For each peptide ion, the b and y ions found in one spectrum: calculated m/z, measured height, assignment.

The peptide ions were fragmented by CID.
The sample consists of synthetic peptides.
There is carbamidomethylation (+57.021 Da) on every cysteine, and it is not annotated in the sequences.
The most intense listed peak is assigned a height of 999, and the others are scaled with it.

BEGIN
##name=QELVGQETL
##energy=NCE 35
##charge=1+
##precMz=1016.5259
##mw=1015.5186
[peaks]
362.19[35] <y3>; 371.19[228] <b3>; 470.26[350] <b4>; 490.25[105] <y4>; 527.28[350] <b5>; 547.27[421] <y5>
646.34[824] <y6>; 655.34[403] <b6>; 759.42[999] <y7>; 784.38[894] <b7>; 885.43[964] <b8>; 888.47[35] <y8>
END

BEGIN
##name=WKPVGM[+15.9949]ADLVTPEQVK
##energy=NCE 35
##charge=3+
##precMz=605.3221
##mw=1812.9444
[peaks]
252.14[30] <y4++>; 300.67[120] <y5++>; 315.18[90] <b2>; 351.20[200] <y6++>; 358.18[10] <b6++>; 374.24[30] <y3>
393.70[30] <b7++>; 400.73[30] <y7++>; 451.22[120] <b8++>; 457.27[30] <y8++>; 503.28[30] <y4>; 507.76[290] <b9++>
511.30[30] <b4>; 514.78[20] <y9++>; 550.30[20] <y10++>; 557.29[519] <b10++>; 568.32[10] <b5>; 600.34[340] <y5>
652.33[20] <y12++>; 701.38[999] <y6>; 701.87[390] <y13++>; 715.36[70] <b6>; 720.86[10] <b13++>; 750.39[220] <y14++>
784.89[30] <b14++>; 786.40[40] <b7>; 800.45[450] <y7>; 814.44[180] <y15++>; 834.43[90] <b15++>; 901.42[70] <b8>
913.54[70] <y8>; 1014.51[70] <b9>; 1028.56[30] <y9>; 1113.58[50] <b10>; 1214.62[10] <b11>
END

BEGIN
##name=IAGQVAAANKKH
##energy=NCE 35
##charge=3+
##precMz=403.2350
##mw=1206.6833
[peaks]
156.08[102] <y1>; 185.13[184] <b2>; 370.21[41] <b4>; 419.75[61] <y8++>; 483.78[41] <y9++>; 512.29[999] <y10++>
526.81[82] <b11++>; 547.81[836] <y11++>
END

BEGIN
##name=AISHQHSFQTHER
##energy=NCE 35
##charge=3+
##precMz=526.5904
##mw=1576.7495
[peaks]
175.12[20] <y1>; 185.13[40] <b2>; 272.16[40] <b3>; 304.16[20] <y2>; 335.67[10] <y5++>; 337.67[30] <b6++>
381.19[70] <b7++>; 409.22[50] <b4>; 441.22[80] <y3>; 452.72[110] <y7++>; 454.72[150] <b8++>; 518.75[140] <b9++>
521.25[999] <y8++>; 537.28[30] <b5>; 542.27[80] <y4>; 569.28[20] <b10++>; 585.28[30] <y9++>; 653.81[100] <y10++>
670.33[130] <y5>; 674.34[60] <b6>; 697.32[749] <y11++>; 702.33[70] <b12++>; 753.86[20] <y12++>; 761.37[10] <b7>
817.40[20] <y6>; 904.43[10] <y7>; 1041.49[30] <y8>
END

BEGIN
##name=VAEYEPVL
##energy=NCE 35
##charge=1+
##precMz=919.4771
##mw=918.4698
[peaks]
300.16[20] <b3>; 328.22[260] <y3>; 457.27[110] <y4>; 463.22[50] <b4>; 592.26[999] <b5>; 620.33[90] <y5>
689.31[100] <b6>; 749.37[50] <y6>; 788.38[939] <b7>
END

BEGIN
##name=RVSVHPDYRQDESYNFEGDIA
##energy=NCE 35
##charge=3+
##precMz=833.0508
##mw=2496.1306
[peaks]
396.21[73] <b7++>; 579.34[73] <b5>; 677.34[49] <b11++>; 741.86[98] <b12++>; 785.37[24] <b13++>; 791.42[49] <b7>
866.91[122] <b14++>; 923.93[195] <b15++>; 959.91[73] <y16++>; 997.46[195] <b16++>; 1061.98[244] <b17++>; 1090.49[73] <b18++>
1148.01[999] <b19++>
END

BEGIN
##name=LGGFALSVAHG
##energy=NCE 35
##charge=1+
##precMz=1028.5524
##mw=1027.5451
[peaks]
383.20[30] <y4>; 446.24[40] <b5>; 470.24[110] <y5>; 559.32[40] <b6>; 583.32[90] <y6>; 646.36[10] <b7>
654.36[60] <y7>; 745.42[50] <b8>; 801.43[30] <y8>; 816.46[80] <b9>; 858.45[110] <y9>; 915.47[30] <y10>
953.52[999] <b10>
END

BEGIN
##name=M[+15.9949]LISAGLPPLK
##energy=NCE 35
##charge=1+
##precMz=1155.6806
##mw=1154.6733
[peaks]
357.25[30] <y3>; 454.30[999] <y4>; 567.39[40] <y5>; 589.30[30] <b6>; 624.41[110] <y6>; 695.45[50] <y7>
702.39[70] <b7>; 782.48[110] <y8>; 799.44[20] <b8>; 895.56[30] <y9>; 896.49[10] <b9>; 1008.65[20] <y10>
1009.58[60] <b10>
END